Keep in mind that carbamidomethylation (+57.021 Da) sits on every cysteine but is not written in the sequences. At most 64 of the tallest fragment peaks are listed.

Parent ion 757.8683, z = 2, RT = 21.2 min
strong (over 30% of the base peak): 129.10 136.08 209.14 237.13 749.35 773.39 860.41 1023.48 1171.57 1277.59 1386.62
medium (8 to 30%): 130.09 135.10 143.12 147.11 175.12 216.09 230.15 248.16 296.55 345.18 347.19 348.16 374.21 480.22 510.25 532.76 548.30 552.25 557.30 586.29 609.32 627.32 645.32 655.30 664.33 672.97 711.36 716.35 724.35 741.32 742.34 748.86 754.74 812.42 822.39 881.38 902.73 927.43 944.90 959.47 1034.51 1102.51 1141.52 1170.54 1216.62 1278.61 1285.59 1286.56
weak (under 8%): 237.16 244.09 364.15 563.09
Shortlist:
  KTDFYSGAGVDQAR 99%
PTMs: none | Chemical formula: C65H99N19O23 | Calculated mass: 1513.7161 Da | Precursor error: +3.9 ppm | Backbone bonds with an ion: 10 of 13 | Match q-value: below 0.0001 | From protein: Nuclear migration protein nudC (nud-1, G5EE74) | Position in protein: 36-49 | Precursor neutral mass: 1513.722 Da | Residues whose order the peaks leave open: G7-A8, V10-D11, Q12-A13
Labelled peaks: 860.41 is y9 | 1023.48 is y10 | 773.39 is y8 | 1386.62 is y13 | 136.08 is Y immonium | 749.35 is precursor-NH3++ | 1285.59 is y12 | 1170.54 is y11 | 645.32 is y6 | 175.12 is y1 | 374.21 is y3 | 655.30 is b5 | 230.15 is b2 | 748.86 is precursor-H2O++ | 345.18 is b3 | 1141.52 is b11 | 927.43 is b9 | 627.32 is y6-H2O | 742.34 is b6 | 216.09 is int SGA | 364.15 is int TDF

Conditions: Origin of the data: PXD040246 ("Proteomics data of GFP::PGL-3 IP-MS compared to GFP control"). The sample originates from Caenorhabditis elegans. Sample details: material: embryos; treatment: heat stress (26 °C); extract: GFP-Trap immunoprecipitation. Protease used: trypsin. MS instrument: Orbitrap Exploris 480 | fragmentation: HCD.